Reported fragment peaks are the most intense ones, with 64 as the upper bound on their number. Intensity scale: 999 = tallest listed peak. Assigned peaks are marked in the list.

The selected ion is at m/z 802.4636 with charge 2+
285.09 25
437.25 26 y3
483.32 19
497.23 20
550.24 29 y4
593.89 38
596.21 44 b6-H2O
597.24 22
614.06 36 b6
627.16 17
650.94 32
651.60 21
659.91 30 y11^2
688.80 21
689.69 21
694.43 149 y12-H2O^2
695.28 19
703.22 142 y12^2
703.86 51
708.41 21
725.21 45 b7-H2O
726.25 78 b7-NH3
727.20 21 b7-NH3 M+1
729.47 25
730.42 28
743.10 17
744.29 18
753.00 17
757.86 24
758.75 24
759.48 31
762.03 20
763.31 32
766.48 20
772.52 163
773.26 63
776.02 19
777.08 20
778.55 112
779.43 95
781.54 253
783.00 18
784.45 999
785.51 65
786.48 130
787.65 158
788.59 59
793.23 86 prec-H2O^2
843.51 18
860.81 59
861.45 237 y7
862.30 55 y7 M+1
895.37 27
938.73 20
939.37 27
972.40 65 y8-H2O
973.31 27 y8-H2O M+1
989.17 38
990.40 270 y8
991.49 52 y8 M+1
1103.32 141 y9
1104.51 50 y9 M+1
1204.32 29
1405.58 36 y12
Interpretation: VVSNTIEPLTLFHK[Label:13C(6)]
Match confidence: very strong
PTMs: a heavy SILAC label on K14
Molecular formula: C68[13C]6H120N18O21
Theoretical neutral mass: 1602.9077 Da
Intensity explained: 35%
Cleavages seen: 7 of 13
Taxon: Mus musculus
Neutral mass: 1602.913 Da
Residues whose order the peaks leave open: N4-T5, P8-T10, F12-K14

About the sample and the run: In terms of species, the sample is from Mus musculus. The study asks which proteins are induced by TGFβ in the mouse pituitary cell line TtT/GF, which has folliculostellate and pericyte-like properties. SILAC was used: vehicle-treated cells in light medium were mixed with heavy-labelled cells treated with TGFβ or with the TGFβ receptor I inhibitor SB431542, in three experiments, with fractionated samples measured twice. Conditions of this sample: strain: TtT/GF; material: cultured cells; silac mix: vehicle (light) and SB431542 TGFβ receptor I inhibitor (heavy); fraction: fraction 16. Protease used: trypsin. Recorded on LTQ Orbitrap. Low-resolution MS/MS; allow 0.5 m/z on fragment masses.